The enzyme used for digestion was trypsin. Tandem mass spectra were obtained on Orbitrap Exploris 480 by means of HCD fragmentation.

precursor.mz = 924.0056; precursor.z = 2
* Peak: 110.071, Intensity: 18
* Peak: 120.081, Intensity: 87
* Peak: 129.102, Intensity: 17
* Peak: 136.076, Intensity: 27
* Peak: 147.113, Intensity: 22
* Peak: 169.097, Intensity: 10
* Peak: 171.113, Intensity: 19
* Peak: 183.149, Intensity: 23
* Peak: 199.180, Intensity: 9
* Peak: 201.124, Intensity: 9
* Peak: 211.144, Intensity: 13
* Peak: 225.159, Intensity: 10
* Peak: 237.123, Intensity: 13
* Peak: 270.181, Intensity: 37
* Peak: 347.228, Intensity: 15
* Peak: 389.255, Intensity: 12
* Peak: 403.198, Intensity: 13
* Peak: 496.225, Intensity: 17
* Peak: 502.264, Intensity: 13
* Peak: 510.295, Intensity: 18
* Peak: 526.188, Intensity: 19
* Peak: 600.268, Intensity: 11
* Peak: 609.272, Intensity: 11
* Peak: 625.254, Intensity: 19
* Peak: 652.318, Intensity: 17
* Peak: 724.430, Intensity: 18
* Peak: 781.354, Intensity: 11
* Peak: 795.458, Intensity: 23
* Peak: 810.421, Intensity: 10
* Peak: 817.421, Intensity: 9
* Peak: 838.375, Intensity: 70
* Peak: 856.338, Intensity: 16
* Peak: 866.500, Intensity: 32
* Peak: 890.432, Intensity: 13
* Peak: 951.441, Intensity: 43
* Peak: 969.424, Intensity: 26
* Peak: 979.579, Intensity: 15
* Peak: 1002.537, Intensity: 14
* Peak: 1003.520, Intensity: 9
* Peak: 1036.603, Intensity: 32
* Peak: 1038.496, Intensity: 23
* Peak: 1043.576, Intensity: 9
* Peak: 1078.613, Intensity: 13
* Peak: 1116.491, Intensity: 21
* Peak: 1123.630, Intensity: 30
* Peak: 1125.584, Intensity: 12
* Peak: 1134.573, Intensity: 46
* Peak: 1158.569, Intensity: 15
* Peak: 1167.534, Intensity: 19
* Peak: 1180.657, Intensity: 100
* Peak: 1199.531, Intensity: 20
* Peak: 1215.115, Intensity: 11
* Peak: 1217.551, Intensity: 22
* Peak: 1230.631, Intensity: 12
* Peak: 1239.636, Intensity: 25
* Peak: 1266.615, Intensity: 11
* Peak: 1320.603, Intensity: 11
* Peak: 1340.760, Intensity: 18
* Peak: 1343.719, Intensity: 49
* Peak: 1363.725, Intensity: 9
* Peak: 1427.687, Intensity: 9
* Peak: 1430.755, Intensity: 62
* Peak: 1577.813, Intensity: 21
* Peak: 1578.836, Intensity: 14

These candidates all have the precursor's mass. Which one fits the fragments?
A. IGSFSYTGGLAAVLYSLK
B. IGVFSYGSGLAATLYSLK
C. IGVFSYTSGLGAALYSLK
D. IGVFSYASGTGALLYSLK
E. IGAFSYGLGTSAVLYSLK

Candidate B: IGVFSYGSGLAATLYSLK.

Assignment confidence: 99%
Matched peaks:
120.081  Imm-F
129.102  y1-H2O
136.076  Imm-Y
147.113  y1
171.113  b2
201.124  internal SL
270.181  b3
347.228  y3
510.295  y4
724.430  y6
795.458  y7
866.500  y8
979.579  y9
1036.603  y10
1123.630  y11
1180.657  y12
1343.719  y13
1430.755  y14
1577.813  y15